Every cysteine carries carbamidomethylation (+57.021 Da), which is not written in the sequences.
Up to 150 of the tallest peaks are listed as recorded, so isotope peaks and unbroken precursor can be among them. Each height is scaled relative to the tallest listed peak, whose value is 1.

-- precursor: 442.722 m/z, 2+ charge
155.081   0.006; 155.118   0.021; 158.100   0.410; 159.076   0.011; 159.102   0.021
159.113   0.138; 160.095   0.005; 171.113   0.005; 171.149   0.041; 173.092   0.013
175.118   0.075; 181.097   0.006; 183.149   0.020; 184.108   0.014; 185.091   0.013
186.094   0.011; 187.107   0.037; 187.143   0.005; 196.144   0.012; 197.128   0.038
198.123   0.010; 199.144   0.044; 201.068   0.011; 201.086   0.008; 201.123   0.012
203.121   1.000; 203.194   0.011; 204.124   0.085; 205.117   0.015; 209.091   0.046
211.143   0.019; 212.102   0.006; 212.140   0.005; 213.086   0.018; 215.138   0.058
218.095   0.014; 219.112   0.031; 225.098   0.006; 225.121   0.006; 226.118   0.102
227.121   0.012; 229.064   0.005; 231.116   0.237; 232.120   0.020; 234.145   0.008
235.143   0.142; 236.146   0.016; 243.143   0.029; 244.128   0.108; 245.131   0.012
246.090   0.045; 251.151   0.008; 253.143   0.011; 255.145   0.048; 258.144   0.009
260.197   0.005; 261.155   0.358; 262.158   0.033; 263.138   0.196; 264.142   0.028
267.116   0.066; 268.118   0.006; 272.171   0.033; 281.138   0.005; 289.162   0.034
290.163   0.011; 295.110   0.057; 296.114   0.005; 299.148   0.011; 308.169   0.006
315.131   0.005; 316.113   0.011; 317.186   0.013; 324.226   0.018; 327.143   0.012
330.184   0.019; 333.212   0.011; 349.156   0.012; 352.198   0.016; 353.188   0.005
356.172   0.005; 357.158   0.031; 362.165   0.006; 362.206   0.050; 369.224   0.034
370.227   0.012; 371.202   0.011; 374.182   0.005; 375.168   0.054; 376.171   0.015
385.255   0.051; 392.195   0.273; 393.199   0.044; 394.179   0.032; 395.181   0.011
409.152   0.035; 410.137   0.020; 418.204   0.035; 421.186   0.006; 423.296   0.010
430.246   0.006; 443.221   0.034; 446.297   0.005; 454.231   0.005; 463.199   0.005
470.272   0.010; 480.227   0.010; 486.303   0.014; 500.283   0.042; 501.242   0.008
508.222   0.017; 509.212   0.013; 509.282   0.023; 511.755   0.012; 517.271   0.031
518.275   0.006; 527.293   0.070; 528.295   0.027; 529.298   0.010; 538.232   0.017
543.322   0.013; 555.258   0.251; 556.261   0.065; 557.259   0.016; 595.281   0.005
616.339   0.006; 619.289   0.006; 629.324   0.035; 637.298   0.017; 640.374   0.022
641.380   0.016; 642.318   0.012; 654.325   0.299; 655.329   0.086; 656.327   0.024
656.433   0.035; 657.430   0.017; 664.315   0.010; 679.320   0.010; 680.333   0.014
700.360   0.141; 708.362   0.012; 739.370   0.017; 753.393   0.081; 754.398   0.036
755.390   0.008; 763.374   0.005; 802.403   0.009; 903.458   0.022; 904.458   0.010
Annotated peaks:
mz,ion
261.155,y2
392.195,y3
555.258,y4
654.325,y5
753.393,y6
231.116,b2
330.184,b3
243.143,y2-18
244.128,y2-17
374.182,y3-18
375.168,y3-17
538.232,y4-17
637.298,y5-17
203.121,a2
171.149,int(VV-28)
199.144,int(VV)
218.095,int(MN-28)
235.143,int(VY-28)
246.090,int(MN)
263.138,int(VY)
267.116,int(YM-28)
295.110,int(YM)
362.206,int(VVY)
394.179,int(VYM)
409.152,int(YMN)
508.222,int(VYMN)
204.124,a2 13C
232.120,b2 13C
236.146,int(VY-28) 13C
245.131,y2-17 13C
262.158,y2 13C
264.142,int(VY) 13C
268.118,int(YM-28) 13C
296.114,int(YM) 13C
376.171,y3-17 13C
393.199,y3 13C
395.181,int(VYM) 13C
556.261,y4 13C
557.259,y4 13C2
655.329,y5 13C
656.327,y5 13C2
754.398,y6 13C
Best hit: MVVYMNK [98%]
Chemical formula: C39H65N9O10S2; Bond coverage: 5 of 6; Species: Ruegeria pomeroyi; Cleavage: one end was not made by the enzyme; Order taken from the database: N6-K7

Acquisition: Species listed for the study: Alteromonas macleodii and Ruegeria pomeroyi DSS-3. The proteins underwent trypsin digestion. These spectra were measured on Orbitrap Fusion.